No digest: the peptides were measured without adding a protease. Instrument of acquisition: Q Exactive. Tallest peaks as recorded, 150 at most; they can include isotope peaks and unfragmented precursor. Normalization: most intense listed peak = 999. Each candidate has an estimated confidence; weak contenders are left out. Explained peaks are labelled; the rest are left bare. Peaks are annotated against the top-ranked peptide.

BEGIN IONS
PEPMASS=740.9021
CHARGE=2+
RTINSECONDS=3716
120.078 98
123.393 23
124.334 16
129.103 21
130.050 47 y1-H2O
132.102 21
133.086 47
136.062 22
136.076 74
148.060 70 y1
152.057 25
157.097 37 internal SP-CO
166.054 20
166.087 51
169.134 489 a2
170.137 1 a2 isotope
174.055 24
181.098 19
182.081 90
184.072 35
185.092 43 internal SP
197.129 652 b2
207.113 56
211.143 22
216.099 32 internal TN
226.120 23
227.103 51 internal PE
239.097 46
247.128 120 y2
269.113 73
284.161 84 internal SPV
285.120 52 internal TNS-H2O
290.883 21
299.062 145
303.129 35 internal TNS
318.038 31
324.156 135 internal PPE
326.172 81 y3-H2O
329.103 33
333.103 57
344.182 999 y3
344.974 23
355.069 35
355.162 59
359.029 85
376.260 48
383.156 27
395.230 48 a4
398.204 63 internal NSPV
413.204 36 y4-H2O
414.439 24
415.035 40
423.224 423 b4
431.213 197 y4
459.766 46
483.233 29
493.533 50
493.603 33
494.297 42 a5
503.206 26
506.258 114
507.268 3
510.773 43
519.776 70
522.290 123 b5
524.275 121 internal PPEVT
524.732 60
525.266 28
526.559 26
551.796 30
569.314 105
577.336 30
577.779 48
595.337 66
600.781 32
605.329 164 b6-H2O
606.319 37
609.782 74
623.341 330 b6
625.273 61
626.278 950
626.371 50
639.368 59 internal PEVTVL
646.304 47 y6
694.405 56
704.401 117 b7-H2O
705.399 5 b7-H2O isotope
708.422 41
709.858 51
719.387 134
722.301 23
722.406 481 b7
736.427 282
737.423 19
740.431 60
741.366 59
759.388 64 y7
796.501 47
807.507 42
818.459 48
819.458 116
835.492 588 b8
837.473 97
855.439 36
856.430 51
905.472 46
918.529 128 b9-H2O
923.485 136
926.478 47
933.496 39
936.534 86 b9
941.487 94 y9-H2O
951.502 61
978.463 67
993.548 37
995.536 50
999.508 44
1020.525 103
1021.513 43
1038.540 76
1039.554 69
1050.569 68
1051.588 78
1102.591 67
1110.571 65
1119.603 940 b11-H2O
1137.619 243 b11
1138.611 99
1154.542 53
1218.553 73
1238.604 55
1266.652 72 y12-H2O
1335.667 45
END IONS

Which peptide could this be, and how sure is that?
VPPEVTVLTNSPVE
Chance of being right: 99%

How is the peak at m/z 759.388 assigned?
The peak at m/z 759.388 belongs to y7, i.e. the last 7 residues (LTNSPVE), charge 1+.

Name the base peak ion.
At m/z 344.182 the ion is y3, which denotes the last 3 residues (PVE), charge 1+.

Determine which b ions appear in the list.
b2, b4, b5, b6, b7, b8, b9 and b11.